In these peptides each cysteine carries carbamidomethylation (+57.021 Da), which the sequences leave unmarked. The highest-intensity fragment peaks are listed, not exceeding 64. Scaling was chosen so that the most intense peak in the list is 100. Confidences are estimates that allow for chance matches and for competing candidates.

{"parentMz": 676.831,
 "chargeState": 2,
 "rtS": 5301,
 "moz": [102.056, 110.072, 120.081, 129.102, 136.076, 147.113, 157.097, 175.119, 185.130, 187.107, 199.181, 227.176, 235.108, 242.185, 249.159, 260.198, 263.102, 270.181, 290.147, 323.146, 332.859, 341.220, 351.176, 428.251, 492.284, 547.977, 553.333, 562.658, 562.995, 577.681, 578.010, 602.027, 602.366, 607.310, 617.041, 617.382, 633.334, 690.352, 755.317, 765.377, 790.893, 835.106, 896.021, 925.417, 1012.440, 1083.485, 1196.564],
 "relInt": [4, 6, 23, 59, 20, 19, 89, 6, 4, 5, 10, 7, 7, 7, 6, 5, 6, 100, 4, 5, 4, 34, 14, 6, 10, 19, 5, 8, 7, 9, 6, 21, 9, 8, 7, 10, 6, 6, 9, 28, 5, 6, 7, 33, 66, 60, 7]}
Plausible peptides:
#1 (carb)-LLASCSADMTIK (secure)
Modifications: carbamylation on the N-terminus
Theoretical neutral mass: 1351.6476 Da
Intensity explained: 67%
Cleavages seen: 9 of 11
Source protein: Platelet-activating factor acetylhydrolase IB subunit beta (PAFAH1B1, P43034)
Taxon: Homo sapiens
Precursor neutral mass: 1351.647 Da
Fragment annotation: {"a1+": 129.102, "y1+": 147.113, "b1+": 157.097, "int(LA)": 185.130, "a2+": 242.185, "y2+": 260.198, "b2+": 270.181, "b3+": 341.220, "b4+": 428.251, "y4+": 492.284, "y5+": 607.310, "y7+": 765.377, "y8+": 925.417, "y9+": 1012.440, "y10+": 1083.485, "y11+": 1196.564}

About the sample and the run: Species: Homo sapiens. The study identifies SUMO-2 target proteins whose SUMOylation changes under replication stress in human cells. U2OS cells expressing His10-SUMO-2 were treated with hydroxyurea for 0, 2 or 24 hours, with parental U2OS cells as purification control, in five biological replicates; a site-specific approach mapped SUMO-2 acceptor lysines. Experimental condition: strain: U2OS; extract: His10-SUMO-2 conjugate purification (denaturing). Proteolytic enzyme: trypsin. The experiment used HCD for fragmentation.